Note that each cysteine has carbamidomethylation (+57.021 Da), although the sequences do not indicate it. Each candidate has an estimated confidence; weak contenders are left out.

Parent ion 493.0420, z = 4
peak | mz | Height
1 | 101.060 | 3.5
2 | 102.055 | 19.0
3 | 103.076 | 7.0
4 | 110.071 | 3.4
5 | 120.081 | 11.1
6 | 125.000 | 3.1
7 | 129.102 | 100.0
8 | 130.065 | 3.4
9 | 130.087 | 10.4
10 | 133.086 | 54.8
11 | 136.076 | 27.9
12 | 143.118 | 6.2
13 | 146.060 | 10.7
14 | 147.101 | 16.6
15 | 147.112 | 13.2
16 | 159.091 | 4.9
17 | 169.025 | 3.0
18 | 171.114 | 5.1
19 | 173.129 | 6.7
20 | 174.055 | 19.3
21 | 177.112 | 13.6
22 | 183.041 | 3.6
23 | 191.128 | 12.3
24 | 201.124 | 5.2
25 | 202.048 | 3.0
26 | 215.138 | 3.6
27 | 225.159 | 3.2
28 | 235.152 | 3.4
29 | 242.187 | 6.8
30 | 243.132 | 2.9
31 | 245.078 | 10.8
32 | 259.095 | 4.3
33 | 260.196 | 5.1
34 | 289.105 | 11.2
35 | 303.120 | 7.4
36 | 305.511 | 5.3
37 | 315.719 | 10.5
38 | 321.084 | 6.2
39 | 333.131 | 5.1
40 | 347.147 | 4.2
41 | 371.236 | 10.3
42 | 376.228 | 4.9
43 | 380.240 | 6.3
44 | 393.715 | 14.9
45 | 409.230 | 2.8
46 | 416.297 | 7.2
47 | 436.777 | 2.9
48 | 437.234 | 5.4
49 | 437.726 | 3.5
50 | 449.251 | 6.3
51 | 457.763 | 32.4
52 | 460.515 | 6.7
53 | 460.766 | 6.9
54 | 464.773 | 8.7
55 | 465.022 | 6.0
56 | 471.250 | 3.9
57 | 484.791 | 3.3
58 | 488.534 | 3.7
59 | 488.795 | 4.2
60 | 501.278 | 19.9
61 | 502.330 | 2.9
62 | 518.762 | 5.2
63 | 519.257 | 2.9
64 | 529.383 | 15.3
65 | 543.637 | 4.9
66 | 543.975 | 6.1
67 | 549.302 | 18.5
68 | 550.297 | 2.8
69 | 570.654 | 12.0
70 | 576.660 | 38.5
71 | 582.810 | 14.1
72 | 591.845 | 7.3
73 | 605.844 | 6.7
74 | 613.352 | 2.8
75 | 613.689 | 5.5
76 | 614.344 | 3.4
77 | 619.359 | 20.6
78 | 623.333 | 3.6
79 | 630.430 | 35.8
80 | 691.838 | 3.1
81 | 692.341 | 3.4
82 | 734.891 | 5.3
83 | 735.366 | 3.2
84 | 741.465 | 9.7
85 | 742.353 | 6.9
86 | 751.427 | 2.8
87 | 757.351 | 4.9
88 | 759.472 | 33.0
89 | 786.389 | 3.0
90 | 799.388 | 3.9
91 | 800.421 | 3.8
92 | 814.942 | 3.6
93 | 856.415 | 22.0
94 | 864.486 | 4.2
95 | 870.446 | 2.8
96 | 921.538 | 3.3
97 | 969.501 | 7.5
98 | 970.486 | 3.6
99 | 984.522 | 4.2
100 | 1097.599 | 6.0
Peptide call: LKVEREIDGGLETLRLK
Est. probability: 99%
Mods: none
Elemental formula: C86H153N25O27
Precursor error: +1.1 ppm
Intensity explained: 44%
Bond coverage: 10 of 16
Protein match: Electron transfer flavoprotein subunit beta (ETFB, P38117)
Observed mass: 1968.139 Da
Fragment assignments:
| m/z | ion |
|---|---|
| 129.102 | y1-H2O |
| 576.660 | y15³⁺ |
| 630.430 | y5 |
| 759.472 | y6 |
| 619.359 | y16³⁺ |
| 102.055 | imm E |
| 549.302 | b10²⁺ |
| 529.383 | y4 |
| 147.112 | y1 |
| 570.654 | b15³⁺ |
| 315.719 | y5²⁺ |
| 130.087 | y1-NH3 |
| 371.236 | y6-H2O²⁺ |
| 741.465 | y6-H2O |
| 464.773 | y16⁴⁺ |
| 416.297 | y3 |
| 242.187 | b2 |
| 605.844 | b11²⁺ |
| 380.240 | y6²⁺ |
| 543.975 | y14³⁺ 13C |
| 1097.599 | b10 |
| 465.022 | y16⁴⁺ 13C |
| 260.196 | y2 |
| 543.637 | y14³⁺ |
| 864.486 | y15²⁺ |
| 488.534 | precursor-H2O⁴⁺ |
| 225.159 | b2-NH3 |
| 436.777 | y7²⁺ |

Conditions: In terms of species, the sample is from Homo sapiens. The sample: method: Q Exactive, LC-MS/MS. The proteins were cleaved with trypsin. Fragment ions were generated by HCD.